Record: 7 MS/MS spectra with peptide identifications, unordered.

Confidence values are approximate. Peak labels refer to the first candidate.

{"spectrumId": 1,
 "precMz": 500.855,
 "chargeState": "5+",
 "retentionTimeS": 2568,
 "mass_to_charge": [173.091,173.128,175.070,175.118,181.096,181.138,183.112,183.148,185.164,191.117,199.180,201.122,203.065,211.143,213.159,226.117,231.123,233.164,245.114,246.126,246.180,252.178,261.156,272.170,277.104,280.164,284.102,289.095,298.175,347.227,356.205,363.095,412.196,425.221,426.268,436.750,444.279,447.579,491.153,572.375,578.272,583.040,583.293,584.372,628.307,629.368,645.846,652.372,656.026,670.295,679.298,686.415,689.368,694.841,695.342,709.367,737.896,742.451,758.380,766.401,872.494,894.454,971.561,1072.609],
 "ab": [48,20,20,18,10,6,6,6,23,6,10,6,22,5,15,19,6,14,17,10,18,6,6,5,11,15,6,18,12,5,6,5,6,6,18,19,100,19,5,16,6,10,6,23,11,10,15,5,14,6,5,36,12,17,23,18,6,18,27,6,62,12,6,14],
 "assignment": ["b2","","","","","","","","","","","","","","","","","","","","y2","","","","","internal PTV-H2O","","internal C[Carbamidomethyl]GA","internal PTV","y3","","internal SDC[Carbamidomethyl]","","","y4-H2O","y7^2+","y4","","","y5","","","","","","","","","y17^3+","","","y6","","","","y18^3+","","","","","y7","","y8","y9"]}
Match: TASDC[Carbamidomethyl]GAVKHC[Carbamidomethyl]LQTVWNKPTVK [confident, 99%]
Precursor neutral mass: 2499.239 Da

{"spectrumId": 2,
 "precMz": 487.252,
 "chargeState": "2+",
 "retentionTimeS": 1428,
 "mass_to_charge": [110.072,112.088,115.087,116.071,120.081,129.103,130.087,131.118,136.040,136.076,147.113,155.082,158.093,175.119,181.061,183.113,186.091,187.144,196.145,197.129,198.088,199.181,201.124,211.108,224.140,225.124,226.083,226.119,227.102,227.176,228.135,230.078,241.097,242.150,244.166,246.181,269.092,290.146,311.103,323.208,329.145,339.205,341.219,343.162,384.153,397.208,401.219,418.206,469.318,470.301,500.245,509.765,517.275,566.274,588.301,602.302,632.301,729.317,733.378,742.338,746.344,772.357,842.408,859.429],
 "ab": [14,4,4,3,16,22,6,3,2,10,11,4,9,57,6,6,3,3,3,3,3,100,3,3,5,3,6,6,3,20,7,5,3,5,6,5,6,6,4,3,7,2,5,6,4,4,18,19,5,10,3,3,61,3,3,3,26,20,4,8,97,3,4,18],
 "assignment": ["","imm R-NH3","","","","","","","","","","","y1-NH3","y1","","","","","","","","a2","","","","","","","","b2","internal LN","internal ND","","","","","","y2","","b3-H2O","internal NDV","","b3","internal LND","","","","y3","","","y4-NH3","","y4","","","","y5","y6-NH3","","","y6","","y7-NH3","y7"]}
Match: ILNDVQDR with an M+1 precursor [fairly confident, 90%]
Precursor neutral mass: 972.489 Da (M+1 peak)

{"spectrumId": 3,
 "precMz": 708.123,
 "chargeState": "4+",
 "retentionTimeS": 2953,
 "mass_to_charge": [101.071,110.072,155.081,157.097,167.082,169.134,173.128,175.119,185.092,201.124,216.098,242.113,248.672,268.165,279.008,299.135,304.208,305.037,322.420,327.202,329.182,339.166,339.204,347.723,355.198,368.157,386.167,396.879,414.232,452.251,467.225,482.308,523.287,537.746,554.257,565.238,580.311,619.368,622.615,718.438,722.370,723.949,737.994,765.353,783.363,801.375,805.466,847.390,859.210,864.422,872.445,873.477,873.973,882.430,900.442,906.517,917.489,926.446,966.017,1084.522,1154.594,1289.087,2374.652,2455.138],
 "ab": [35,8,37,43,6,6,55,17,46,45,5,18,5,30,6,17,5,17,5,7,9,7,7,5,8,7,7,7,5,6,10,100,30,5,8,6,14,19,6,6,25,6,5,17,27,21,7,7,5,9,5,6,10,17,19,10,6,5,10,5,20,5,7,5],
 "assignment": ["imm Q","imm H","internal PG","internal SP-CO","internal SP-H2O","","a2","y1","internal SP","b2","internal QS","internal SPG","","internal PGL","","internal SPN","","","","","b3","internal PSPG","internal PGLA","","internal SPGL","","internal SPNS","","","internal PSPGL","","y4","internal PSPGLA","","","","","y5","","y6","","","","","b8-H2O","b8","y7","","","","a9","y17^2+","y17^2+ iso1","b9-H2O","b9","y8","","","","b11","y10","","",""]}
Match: TVQSPNSSVPSPGLAGPVTM[Oxidation]TSVHPPIR [fairly confident, 90%]
Precursor neutral mass: 2828.463 Da

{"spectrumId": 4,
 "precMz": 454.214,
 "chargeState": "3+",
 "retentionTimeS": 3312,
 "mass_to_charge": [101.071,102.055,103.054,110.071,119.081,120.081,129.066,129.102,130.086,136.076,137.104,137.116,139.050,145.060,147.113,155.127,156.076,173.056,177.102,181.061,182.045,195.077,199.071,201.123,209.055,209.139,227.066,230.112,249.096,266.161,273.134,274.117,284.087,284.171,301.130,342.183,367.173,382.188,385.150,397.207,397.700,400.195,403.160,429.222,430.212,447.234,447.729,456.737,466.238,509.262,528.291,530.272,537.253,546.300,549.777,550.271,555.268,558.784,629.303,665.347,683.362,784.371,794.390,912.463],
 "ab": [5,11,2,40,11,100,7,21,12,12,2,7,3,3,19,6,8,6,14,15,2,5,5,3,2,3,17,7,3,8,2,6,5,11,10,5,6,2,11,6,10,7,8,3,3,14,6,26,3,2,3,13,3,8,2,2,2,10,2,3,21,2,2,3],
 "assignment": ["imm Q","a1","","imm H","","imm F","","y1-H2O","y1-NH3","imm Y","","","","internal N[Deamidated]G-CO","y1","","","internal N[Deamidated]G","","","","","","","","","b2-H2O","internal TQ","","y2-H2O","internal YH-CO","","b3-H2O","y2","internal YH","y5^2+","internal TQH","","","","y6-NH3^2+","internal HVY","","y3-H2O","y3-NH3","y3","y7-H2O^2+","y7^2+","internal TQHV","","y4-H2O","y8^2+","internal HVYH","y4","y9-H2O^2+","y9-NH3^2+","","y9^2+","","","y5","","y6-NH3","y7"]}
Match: EN[Deamidated]GFTQHVYHK [confident, 99%]
Precursor neutral mass: 1359.620 Da

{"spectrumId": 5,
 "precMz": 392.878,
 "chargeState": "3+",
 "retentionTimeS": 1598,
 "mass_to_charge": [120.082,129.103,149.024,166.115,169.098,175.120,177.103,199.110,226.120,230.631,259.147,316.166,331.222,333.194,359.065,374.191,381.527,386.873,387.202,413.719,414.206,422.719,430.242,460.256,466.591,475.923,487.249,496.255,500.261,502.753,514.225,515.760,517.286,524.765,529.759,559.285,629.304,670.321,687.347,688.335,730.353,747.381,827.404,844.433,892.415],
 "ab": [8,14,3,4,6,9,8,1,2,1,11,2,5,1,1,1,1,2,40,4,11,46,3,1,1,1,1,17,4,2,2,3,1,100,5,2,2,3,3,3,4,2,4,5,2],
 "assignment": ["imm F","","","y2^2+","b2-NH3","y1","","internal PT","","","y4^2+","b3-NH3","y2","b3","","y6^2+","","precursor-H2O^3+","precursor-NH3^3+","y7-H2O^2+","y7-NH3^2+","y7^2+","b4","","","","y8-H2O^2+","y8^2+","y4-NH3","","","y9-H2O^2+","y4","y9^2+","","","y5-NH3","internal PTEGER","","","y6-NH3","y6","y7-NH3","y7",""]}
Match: KGFPTEGERR [confident, 99%]
Precursor neutral mass: 1175.612 Da

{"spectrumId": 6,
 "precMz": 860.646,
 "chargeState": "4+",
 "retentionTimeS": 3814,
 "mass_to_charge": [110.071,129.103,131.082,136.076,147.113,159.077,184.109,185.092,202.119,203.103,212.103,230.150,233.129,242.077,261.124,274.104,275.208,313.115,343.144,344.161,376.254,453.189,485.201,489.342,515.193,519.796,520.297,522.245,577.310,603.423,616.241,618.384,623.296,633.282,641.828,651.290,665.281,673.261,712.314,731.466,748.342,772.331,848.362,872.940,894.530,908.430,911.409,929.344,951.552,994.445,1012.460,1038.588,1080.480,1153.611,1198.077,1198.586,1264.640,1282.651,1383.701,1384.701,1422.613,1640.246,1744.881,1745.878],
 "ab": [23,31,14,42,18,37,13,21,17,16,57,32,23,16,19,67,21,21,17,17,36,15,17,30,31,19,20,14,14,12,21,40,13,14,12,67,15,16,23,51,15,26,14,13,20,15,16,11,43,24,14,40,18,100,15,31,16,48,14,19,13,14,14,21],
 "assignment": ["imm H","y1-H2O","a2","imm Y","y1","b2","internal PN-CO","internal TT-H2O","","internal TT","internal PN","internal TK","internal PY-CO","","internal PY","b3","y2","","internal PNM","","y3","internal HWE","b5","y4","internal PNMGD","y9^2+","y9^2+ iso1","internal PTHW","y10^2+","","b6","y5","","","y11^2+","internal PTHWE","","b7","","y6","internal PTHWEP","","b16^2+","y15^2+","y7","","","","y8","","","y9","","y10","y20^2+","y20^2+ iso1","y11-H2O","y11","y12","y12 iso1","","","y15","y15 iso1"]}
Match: TGDPNMGDSAVPTHWEPYTTEN[Deamidated]SGYLEITKK [confident, 99%]
Precursor neutral mass: 3438.555 Da

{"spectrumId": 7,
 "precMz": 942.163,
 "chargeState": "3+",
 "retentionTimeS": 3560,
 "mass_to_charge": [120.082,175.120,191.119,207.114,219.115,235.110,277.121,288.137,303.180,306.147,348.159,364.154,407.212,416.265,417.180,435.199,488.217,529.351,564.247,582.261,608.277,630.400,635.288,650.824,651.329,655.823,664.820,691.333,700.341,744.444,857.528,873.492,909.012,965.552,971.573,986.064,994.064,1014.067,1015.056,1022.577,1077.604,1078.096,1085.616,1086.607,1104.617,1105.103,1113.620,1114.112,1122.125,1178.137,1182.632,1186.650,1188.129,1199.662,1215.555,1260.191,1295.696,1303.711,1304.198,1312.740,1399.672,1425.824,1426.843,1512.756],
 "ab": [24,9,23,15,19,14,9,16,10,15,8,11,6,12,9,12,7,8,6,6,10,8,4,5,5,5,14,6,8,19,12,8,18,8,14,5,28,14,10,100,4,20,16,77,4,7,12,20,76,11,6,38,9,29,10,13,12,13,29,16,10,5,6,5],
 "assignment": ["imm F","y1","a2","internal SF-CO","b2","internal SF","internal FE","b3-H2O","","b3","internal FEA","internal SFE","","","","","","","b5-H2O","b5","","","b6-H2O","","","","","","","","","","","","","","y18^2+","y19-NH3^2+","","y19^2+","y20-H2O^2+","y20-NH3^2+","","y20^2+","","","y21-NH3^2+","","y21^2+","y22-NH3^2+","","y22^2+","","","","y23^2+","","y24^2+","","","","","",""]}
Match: FASFEAQGALANIAVDKANLEIM[Oxidation]TKR [fairly confident, 90%]
Precursor neutral mass: 2823.467 Da

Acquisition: Origin (species): Homo sapiens. enzyme=trypsin. The data were collected using HCD fragmentation.